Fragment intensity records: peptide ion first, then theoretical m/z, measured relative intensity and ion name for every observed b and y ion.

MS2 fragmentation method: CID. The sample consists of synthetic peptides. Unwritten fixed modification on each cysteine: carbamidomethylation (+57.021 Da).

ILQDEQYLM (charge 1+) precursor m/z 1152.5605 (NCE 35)
355.234=20 (b3)
470.261=30 (b4)
554.264=30 (y4)
599.304=60 (b5)
683.307=10 (y5)
727.362=170 (b6)
890.425=659 (b7)
926.392=70 (y7)
1003.509=999 (b8)
1039.476=220 (y8)

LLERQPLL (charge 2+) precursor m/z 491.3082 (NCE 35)
227.175=100 (b2)
342.239=120 (y3)
356.218=30 (b3)
369.219=180 (b6^2+)
378.224=10 (y6^2+)
425.761=999 (b7^2+)
434.766=110 (y7^2+)
470.297=30 (y4)
512.319=30 (b4)
626.398=60 (y5)
640.378=200 (b5)
737.430=50 (b6)
755.441=310 (y6)
850.515=70 (b7)
868.525=20 (y7)

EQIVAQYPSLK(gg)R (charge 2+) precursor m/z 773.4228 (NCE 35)
258.108=50 (b2)
371.193=70 (b3)
417.257=70 (y2)
470.261=60 (b4)
530.341=30 (y3)
538.796=30 (y8^2+)
541.298=80 (b5)
588.330=50 (y9^2+)
617.373=60 (y4)
644.872=130 (y10^2+)
669.357=80 (b6)
686.367=40 (b11^2+)
708.902=70 (y11^2+)
714.426=999 (y5)
832.420=190 (b7)
877.489=569 (y6)
929.473=20 (b8)
1005.548=350 (y7)
1076.585=480 (y8)
1129.589=20 (b10)
1175.653=200 (y9)
1288.737=40 (y10)
1371.727=30 (b11)

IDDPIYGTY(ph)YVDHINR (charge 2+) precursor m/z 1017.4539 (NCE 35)
402.246=20 (y3)
441.198=30 (b4)
539.305=140 (y4)
554.282=60 (b5)
654.332=70 (y5)
659.285=10 (y10^2+)
717.345=120 (b6)
740.816=60 (y11^2+)
753.400=70 (y6)
774.367=20 (b7)
797.359=100 (y12^2+)
845.885=999 (y13^2+)
875.415=30 (b8)
903.398=440 (y14^2+)
916.464=20 (y7)
930.398=10 (b15^2+)
960.912=50 (y15^2+)
1159.493=110 (y8)
1260.541=80 (y9)
1281.508=30 (b10)
1317.562=350 (y10)
1380.576=20 (b11)
1480.626=160 (y11)
1495.603=20 (b12)
1632.662=20 (b13)
1745.746=20 (b14)
1859.789=10 (b15)